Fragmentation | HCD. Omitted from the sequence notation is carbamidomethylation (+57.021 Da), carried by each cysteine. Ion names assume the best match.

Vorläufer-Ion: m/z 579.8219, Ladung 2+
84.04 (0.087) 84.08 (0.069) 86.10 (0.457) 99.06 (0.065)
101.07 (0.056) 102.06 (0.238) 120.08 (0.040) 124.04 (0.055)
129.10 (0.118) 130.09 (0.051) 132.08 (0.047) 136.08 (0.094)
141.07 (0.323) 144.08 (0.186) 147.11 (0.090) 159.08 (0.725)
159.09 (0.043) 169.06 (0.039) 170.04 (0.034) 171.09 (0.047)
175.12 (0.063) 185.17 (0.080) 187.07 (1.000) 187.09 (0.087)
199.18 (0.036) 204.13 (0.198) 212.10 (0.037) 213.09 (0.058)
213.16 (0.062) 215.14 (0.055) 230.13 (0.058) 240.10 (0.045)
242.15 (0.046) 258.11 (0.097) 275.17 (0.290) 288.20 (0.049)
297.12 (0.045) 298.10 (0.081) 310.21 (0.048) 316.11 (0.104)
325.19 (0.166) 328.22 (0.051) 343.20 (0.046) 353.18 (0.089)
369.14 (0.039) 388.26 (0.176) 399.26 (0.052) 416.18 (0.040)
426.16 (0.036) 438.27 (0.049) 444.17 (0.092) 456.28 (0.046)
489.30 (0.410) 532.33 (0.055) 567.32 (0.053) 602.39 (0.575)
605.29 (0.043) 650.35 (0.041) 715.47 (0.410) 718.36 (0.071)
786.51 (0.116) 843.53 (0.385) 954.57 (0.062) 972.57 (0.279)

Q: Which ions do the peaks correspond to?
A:
| m/z | ion |
|---|---|
| 147.11 | y1 |
| 204.13 | y2 |
| 275.17 | y3 |
| 388.26 | y4 |
| 489.30 | y5 |
| 602.39 | y6 |
| 715.47 | y7 |
| 786.51 | y8 |
| 843.53 | y9 |
| 972.57 | y10 |
| 187.07 | b2 |
| 316.11 | b3 |
| 444.17 | b5 |
| 129.10 | y1-H2O |
| 130.09 | y1-NH3 |
| 954.57 | y10-H2O |
| 169.06 | b2-H2O |
| 298.10 | b3-H2O |
| 426.16 | b5-H2O |
| 159.08 | a2 |
| 416.18 | a5 |
| 215.14 | internal-LT |
| 242.15 | internal-GAI |
| 310.21 | internal-ILT-H2O |
| 328.22 | internal-ILT |
| 343.20 | internal-TLAG |
| 399.26 | internal-AILT |
| 84.04 | imm E-H2O |
| 84.08 | imm K-NH3 |
| 86.10 | imm L/I |
| 102.06 | imm E |

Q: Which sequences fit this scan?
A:
* GEEGAILTLAGK (0.99)

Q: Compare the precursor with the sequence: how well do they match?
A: The m/z should be 579.8219 in theory, so the error is 0.0 ppm.

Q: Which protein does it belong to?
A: Mitochondrial import receptor subunit TOM40B (TOMM40L, Q969M1), residues 189 to 200.

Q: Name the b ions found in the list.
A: b2, b3 and b5.